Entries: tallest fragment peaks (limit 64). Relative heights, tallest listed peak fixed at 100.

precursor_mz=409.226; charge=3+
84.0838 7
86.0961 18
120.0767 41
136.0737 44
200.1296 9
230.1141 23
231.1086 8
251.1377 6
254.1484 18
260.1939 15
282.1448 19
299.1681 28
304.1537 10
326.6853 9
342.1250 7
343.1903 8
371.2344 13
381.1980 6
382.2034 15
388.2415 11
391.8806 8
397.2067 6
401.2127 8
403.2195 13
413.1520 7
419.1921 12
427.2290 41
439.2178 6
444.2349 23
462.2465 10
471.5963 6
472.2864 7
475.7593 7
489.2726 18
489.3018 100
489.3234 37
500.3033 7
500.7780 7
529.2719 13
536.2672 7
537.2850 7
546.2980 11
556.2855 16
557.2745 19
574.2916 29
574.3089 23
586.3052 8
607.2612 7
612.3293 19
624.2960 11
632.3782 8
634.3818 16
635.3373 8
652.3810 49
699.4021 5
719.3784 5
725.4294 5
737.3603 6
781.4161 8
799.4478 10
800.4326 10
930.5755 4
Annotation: y4 at 489.30; immonium Y at 136.07; b4 at 427.23; b5 at 574.29; b3 at 299.17; internal TQ at 230.11; b3-NH3 at 282.14; b5-NH3 at 557.27; immonium L/I at 86.10; b5-H2O at 556.29; y2 at 260.19; y3-NH3 at 371.23; prec-H2O^3 at 403.22; a5 at 546.30; y6 at 799.45; y5^2 at 326.69; y6-H2O at 781.42; y5-NH3 at 635.34; b6 at 737.36
Peptide: QGIQFYTQLK
Probability correct: 85%
Monoisotopic mass: 1224.6503 Da | Bonds covered: 5 of 9 | Measured neutral mass: 1224.656 Da | Order taken from the database: Q1-I3, T7-Q8, L9-K10

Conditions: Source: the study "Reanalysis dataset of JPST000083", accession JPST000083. The origin of the sample is Homo sapiens. The protein sample was treated with trypsin for digestion. MS used: TripleTOF 5600.